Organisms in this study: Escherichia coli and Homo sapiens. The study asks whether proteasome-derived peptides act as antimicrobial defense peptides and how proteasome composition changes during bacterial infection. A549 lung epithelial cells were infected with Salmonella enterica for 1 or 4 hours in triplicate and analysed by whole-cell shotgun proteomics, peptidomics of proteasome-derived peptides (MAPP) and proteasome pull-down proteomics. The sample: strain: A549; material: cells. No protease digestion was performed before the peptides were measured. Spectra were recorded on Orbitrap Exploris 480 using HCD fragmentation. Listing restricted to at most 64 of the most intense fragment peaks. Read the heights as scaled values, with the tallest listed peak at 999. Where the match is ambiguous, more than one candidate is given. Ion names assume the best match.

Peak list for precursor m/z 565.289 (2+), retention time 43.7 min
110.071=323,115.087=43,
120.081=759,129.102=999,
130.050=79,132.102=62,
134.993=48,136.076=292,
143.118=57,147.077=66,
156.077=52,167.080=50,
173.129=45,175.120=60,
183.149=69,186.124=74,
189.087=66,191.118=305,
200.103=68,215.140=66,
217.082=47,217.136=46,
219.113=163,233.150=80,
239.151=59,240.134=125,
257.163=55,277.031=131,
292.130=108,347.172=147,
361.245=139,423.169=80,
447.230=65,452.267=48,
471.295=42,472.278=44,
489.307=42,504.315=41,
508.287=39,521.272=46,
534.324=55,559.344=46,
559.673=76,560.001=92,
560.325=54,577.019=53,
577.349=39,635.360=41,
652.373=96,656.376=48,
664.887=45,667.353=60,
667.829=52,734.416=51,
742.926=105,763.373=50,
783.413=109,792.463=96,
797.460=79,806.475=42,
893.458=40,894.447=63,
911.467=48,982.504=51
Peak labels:
| m/z | ion |
|---|---|
| 132.102 | y(1) |
| 233.150 | y(2) |
| 361.245 | y(3) |
| 489.307 | y(4) |
| 652.373 | y(5) |
| 783.413 | y(6) |
| 911.467 | y(7) |
| 982.504 | y(8) |
| 219.113 | b(2) |
| 347.172 | b(3) |
| 215.140 | y(2)-H2O |
| 471.295 | y(4)-H2O |
| 472.278 | y(4)-NH3 |
| 893.458 | y(7)-H2O |
| 894.447 | y(7)-NH3 |
| 447.230 | y(7)-H2O++ |
| 191.118 | a(2) |
| 423.169 | int QMY |
| 521.272 | int YQKT |
| 120.081 | imm F |
| 136.076 | imm Y |
First choice: FAQMYQKTL
Assignment confidence: very strong
Alternative assignments: none in contention
Formula: C52H80N12O14S; Cleavages seen: 8 of 8; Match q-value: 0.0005; Source protein: Annexin A7 (ANXA7, P20073); Observed mass: 1128.563 Da; Stretches of unproven order: none